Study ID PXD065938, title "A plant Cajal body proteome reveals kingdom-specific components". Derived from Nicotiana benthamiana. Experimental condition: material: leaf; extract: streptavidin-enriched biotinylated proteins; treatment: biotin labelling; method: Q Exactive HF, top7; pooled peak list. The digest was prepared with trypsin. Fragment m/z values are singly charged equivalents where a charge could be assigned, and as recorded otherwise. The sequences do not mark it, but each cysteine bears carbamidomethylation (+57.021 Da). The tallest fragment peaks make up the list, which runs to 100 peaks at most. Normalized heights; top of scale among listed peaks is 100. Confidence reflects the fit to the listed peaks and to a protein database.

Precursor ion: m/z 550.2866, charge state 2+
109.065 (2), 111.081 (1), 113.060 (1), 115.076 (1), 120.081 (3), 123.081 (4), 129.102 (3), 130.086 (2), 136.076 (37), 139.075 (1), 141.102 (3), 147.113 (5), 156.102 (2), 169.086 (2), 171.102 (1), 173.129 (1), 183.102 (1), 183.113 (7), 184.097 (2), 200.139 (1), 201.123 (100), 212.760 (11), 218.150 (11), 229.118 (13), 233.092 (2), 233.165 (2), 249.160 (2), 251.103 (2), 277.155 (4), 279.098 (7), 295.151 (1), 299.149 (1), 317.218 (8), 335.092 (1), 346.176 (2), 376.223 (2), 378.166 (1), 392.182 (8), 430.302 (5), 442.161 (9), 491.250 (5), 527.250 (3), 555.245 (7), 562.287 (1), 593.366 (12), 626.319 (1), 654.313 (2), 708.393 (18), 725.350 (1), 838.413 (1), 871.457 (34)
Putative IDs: {"N[+0.9840]LYDYLVAK": "98%"}
PTMs: deamidation on N1; Monoisotopic mass: 1098.5597 Da; Precursor mass error: -1.0 ppm; Explained intensity: 82%; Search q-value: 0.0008; Measured neutral mass: 1098.559 Da
Peak identities:
129.10,y1-H2O
130.09,y1-NH3
136.08,immonium Y
147.11,y1
200.14,y2-H2O
201.12,a2
218.15,y2
229.12,b2
249.16,int. LY-CO
251.10,int. YD-CO
277.16,int. LY
279.10,int. YD
317.22,y3
376.22,int. YLV
392.18,b3
430.30,y4
442.16,int. YDY
491.25,int. DYLV
555.25,int. LYDY
593.37,y5
708.39,y6
871.46,y7